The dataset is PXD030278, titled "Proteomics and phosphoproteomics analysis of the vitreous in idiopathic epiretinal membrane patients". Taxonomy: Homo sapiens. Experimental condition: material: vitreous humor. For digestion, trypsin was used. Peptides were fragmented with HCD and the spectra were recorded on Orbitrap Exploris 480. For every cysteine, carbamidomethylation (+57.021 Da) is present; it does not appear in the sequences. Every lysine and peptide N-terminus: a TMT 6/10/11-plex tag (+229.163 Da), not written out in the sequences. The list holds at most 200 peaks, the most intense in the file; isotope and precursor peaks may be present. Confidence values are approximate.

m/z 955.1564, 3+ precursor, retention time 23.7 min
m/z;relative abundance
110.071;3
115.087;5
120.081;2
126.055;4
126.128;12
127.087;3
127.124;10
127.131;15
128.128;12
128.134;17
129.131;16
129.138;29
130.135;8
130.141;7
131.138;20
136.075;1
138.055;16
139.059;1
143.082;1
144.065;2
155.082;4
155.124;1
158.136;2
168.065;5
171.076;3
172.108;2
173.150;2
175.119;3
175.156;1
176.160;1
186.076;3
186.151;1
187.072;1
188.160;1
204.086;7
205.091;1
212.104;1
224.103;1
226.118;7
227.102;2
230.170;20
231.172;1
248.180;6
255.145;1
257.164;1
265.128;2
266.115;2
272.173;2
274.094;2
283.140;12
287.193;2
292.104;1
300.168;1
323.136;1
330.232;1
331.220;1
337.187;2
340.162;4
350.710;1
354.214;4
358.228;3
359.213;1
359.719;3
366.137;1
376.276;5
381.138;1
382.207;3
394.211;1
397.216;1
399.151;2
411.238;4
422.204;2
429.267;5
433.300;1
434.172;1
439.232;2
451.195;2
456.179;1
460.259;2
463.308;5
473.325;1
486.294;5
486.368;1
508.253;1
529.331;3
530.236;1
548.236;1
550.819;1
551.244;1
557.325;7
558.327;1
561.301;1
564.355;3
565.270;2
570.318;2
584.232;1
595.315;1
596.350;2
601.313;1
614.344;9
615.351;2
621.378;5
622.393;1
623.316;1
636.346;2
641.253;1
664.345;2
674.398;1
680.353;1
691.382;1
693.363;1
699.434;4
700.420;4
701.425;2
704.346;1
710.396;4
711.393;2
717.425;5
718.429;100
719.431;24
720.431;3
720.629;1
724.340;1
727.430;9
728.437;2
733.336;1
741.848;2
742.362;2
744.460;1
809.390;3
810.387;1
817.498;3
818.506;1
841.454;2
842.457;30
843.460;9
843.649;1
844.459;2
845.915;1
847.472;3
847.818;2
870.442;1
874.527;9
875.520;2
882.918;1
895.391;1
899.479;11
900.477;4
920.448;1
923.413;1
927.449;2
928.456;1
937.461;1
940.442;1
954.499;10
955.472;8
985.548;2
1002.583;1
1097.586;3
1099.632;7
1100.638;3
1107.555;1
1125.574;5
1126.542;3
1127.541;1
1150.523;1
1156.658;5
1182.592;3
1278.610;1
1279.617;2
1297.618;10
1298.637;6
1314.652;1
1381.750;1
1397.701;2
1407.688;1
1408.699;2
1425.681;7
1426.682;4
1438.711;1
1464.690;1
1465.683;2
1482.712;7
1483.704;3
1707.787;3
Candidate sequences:
1. GAAGAGLDGPEGDQGPQGPQGVPGTSK 99%
Modifications: only the fixed ones
Monoisotopic mass: 2862.4514 Da
Mass error: -1.4 ppm
Matched intensity: 71%
Cleavages seen: 23 of 26
Protein match: Collagen alpha-3(IX) chain (COL9A3, Q14050)
Location: 605-631
Annotation: 376.276 [y1], 463.308 [y2], 564.355 [y3], 621.378 [y4], 718.429 [y5], 359.719 [y5++], 817.498 [y6], 874.527 [y7], 1002.583 [y8], 1099.632 [y9], 1156.658 [y10], 691.382 [y12++], 287.193 [b1], 358.228 [b2], 429.267 [b3], 557.325 [b5], 614.344 [b6], 727.430 [b7], 842.457 [b8], 899.479 [b9], 1125.574 [b11], 1182.592 [b12], 1297.618 [b13], 1425.681 [b14], 1482.712 [b15], 700.420 [y5-H2O], 350.710 [y5-H2O++], 985.548 [y8-NH3], 570.318 [y10-NH3++], 1107.555 [b11-H2O], 1279.617 [b13-H2O], 1464.690 [b15-H2O], 1465.683 [b15-NH3], 330.232 [a2], 529.331 [a5], 699.434 [a7], 1097.586 [a11], 115.087 [int AA-CO], 127.087 [int GP-CO], 143.082 [int AA], 155.082 [int GP], 187.072 [int EG], 226.118 [int PQ], 227.102 [int PE], 283.140 [int QGP], 340.162 [int GPQG], 382.207 [int PQGV], 399.151 [int DGPE], 508.253 [int PQGPQ], 565.270 [int PQGPQG], 584.232 [int PEGDQG], 230.170 [whole tag], 126.128 [tag reporter], 127.124 [tag reporter], 127.131 [tag reporter], 128.128 [tag reporter], 128.134 [tag reporter], 129.131 [tag reporter], 129.138 [tag reporter], 130.135 [tag reporter], 130.141 [tag reporter], 131.138 [tag reporter], 231.172 [whole tag M+1], 558.327 [b5 M+1], 615.351 [b6 M+1], 701.425 [y5-H2O M+1], 719.431 [y5 M+1], 720.431 [y5 M+2], 728.437 [b7 M+1], 818.506 [y6 M+1], 843.460 [b8 M+1], 844.459 [b8 M+2], 900.477 [b9 M+1], 1100.638 [y9 M+1], 1426.682 [b14 M+1], 1483.704 [b15 M+1]